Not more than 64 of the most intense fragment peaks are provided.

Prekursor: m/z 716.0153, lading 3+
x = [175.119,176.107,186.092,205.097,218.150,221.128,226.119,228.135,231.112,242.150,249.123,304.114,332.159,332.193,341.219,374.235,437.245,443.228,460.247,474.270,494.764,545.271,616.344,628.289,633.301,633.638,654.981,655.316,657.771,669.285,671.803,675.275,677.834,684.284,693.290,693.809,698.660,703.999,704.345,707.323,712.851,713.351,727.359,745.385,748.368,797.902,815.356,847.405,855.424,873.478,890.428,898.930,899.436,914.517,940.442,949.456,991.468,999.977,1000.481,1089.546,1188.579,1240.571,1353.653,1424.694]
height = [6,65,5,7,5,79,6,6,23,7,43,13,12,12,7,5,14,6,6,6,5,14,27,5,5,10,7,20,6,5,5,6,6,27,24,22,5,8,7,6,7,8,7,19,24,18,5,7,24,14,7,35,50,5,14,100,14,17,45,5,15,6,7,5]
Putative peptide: FTTSDVAAIETDKEGVQNAK with a sodium ion in place of a proton (+21.982 Da); the site is not settled
Confidence: 90%
Other contenders: none
Source protein: Hexokinase-1 (Hk1, P17710)
Position in protein: 390-409
Taxon: Mus musculus
Measured neutral mass: 2145.024 Da
Fragment annotation:
218.150  y2
332.193  y3
460.247  y4
616.344  y6
745.385  y7
873.478  y8
437.245  y8++
494.764  y9++
1089.546  y10
545.271  y10++
1240.571  y11
1353.653  y12
1424.694  y13
712.851  y13++
748.368  y14++
797.902  y15++
855.424  y16++
898.930  y17++
949.456  y18++
999.977  y19++
249.123  b2
1000.481  b19++
443.228  y4-NH3
704.345  y13-NH3++
890.428  y17-NH3++
940.442  y18-H2O++
231.112  b2-H2O
332.159  b3-H2O
991.468  b19-H2O++
221.128  a2
228.135  int VQ
242.150  int VAA
304.114  int TSD
713.351  y13++ 13C
899.436  y17++ 13C

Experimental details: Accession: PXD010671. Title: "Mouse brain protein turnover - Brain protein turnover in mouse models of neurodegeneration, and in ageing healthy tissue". Species of origin: Mus musculus. Sample details: medium: heavy lysine (13C6-lysine) diet. The protease used was trypsin. Instrument = Q Exactive; fragmentation = HCD.